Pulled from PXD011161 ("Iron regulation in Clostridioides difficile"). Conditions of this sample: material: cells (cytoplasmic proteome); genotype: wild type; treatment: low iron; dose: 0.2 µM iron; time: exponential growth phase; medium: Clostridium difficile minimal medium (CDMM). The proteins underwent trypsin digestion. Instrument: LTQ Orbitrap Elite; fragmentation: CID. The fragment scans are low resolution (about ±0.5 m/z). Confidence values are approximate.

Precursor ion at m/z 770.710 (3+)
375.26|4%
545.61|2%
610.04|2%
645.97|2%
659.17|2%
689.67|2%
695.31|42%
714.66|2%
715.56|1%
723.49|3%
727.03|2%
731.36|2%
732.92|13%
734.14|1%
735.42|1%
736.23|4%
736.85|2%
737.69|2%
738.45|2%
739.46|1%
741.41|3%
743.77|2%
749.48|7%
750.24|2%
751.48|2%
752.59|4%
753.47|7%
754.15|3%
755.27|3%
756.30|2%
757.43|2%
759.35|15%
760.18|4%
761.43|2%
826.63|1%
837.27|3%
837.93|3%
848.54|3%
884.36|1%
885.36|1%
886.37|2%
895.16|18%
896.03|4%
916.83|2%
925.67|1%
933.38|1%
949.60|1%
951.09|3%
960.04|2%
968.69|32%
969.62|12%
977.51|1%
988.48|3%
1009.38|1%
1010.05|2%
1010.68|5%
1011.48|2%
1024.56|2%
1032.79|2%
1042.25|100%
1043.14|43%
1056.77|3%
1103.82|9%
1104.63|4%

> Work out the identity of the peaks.
m/z 848.54: y7
m/z 895.16: y15++
m/z 968.69: y16++ +M[Oxidation]
m/z 1042.25: y17++ +F
m/z 695.31: y17+++
m/z 732.92: y18+++ +L
m/z 375.26: b3 +NLF

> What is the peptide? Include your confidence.
1) NLFM[Oxidation]DDLQVELKEDVTQEK - 99%

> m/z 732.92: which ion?
m/z 732.92 is identified as y18+++, representing the last 18 residues (LFMDDLQVELKEDVTQEK), charge 3+.